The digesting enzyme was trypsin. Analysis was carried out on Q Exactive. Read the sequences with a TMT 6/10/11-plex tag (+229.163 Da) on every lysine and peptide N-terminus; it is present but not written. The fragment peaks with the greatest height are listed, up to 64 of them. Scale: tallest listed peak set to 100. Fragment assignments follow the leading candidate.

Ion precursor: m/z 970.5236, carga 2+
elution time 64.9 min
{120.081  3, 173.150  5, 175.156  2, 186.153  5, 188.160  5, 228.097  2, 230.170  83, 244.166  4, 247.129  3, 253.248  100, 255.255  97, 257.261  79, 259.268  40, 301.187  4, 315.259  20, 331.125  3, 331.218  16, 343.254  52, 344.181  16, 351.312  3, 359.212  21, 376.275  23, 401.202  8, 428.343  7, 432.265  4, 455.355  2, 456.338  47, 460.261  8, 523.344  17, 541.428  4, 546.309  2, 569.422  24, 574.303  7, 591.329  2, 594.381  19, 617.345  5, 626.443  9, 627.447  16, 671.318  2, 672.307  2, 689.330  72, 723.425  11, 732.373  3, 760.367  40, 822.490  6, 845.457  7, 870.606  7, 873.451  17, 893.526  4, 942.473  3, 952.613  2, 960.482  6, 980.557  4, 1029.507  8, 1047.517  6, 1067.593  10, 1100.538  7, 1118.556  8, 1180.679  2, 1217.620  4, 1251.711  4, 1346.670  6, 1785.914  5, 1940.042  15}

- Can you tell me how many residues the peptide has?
  The peptide has 14 residues.

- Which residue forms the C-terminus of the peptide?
  That is lysine (K).

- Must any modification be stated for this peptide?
  No, none.

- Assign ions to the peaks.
  376.275 [y1 +K] | 523.344 [y2 +F] | 594.381 [y3 +A] | 723.425 [y4 +E] | 822.490 [y5 +V] | 893.526 [y6 +A] | 980.557 [y7 +S] | 1067.593 [y8 +S] | 1180.679 [y9 +I] | 1251.711 [y10 +A] | 359.212 [b1 +E] | 460.261 [b2 +T] | 574.303 [b3 +N] | 689.330 [b4 +D] | 760.367 [b5 +A] | 873.451 [b6 +I] | 960.482 [b7 +S] | 1047.517 [b8 +S] | 1118.556 [b9 +A] | 1217.620 [b10 +V] | 1346.670 [b11 +E] | 671.318 [b4-H2O] | 672.307 [b4-NH3] | 942.473 [b7-H2O] | 1029.507 [b8-H2O] | 1100.538 [b9-H2O] | 331.218 [a1] | 432.265 [a2] | 546.309 [a3] | 732.373 [a5] | 845.457 [a6] | 1940.042 [p] | 331.125 [internal TND] | 120.081 [imm. F] | 230.170 [tag ion]

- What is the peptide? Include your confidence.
  #1 ETNDAISSAVEAFK (99%)

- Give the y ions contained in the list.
  y1, y2, y3, y4, y5, y6, y7, y8, y9 and y10.

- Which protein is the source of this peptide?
  Succinate-semialdehyde dehydrogenase (KIW84_010327, A0A9D4YJN2, Pisum sativum), residues 138 to 151.

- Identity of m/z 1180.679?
  m/z 1180.679 is labelled y9, which refers to the last 9 residues (ISSAVEAFK), charge 1+.

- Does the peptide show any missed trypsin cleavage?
  Missed cleavages: none.